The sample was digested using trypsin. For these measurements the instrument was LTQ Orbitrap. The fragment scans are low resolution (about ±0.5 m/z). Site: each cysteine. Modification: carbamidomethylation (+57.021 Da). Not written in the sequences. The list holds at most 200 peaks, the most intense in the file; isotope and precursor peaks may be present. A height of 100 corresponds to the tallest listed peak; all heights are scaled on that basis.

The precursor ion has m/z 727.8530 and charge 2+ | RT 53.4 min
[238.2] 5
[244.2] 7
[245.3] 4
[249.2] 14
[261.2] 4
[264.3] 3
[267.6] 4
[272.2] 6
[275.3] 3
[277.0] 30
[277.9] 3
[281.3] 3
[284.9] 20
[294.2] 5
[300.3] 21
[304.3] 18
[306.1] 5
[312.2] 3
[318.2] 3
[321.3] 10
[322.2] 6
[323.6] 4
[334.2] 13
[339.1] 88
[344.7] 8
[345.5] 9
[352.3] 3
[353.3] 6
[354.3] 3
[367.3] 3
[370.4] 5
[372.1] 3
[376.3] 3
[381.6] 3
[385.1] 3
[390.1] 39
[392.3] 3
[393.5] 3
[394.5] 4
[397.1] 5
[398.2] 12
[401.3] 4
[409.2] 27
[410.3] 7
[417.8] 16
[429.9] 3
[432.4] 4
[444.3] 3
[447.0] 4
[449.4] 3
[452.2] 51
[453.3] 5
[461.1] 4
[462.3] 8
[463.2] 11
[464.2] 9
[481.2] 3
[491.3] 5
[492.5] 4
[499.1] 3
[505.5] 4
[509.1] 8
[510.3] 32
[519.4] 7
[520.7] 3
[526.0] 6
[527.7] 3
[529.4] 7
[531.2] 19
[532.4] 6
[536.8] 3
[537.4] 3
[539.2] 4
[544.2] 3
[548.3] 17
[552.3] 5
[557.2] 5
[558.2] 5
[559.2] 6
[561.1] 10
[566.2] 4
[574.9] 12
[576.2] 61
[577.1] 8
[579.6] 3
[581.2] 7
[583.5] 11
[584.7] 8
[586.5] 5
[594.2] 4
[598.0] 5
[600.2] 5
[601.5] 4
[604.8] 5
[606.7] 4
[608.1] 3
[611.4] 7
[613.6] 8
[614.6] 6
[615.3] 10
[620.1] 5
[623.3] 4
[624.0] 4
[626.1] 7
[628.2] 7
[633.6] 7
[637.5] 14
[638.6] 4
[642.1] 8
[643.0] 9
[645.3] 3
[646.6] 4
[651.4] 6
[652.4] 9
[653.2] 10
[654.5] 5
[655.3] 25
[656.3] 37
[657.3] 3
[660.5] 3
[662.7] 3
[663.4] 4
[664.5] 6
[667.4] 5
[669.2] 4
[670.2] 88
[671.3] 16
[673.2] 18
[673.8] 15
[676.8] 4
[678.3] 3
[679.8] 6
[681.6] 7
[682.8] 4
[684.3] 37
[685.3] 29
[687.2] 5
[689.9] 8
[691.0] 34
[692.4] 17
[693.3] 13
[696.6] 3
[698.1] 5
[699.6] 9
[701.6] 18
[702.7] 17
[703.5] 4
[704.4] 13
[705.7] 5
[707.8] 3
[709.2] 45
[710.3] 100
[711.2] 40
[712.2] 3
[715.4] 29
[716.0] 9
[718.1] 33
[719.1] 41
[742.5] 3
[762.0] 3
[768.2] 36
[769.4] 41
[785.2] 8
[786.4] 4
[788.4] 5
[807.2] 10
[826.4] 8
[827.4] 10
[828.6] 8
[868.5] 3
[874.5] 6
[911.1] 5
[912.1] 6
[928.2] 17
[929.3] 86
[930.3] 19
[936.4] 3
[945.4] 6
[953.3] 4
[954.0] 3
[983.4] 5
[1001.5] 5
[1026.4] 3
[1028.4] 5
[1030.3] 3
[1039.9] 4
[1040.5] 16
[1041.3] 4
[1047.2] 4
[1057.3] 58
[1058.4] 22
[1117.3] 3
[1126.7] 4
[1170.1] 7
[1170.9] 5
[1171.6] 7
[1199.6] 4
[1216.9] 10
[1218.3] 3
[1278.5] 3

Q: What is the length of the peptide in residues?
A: It contains 13 residues.

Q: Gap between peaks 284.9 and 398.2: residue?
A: Subtraction gives 113.3, which matches the residue mass of leucine or isoleucine (L/I) (113.1).

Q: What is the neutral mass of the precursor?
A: 1453.691 Da, which is the difference m/z − 1.00728 multiplied by 2.

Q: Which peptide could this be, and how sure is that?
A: {"GNLLQCVCTGNGR[+6.0201]": "confident, 99%"}

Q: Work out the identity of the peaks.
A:
y2 238.2
y3 352.3
y4 409.2
y5 510.3
y6 670.2
y7 769.4
y8 929.3
y9 1057.3
y12^2 699.6
b3 284.9
b4 398.2
b7 785.2
b8 945.4
y3-H2O 334.2
y6-NH3 653.2
y9-NH3 1040.5
b9-H2O 1028.4
precursor-H2O^2 719.1
y4 M+1 410.3
y6 M+1 671.3
b7 M+1 786.4
y8 M+1 930.3
y9-NH3 M+1 1041.3
y9 M+1 1058.4

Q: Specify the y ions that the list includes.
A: y2, y3, y4, y5, y6, y7, y8, y9 and y12.

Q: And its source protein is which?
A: Fibronectin (Fn1, P11276), residues 254 to 266.

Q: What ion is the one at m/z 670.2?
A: m/z 670.2 is due to y6, that is, the last 6 residues (CTGNGR), charge 1+.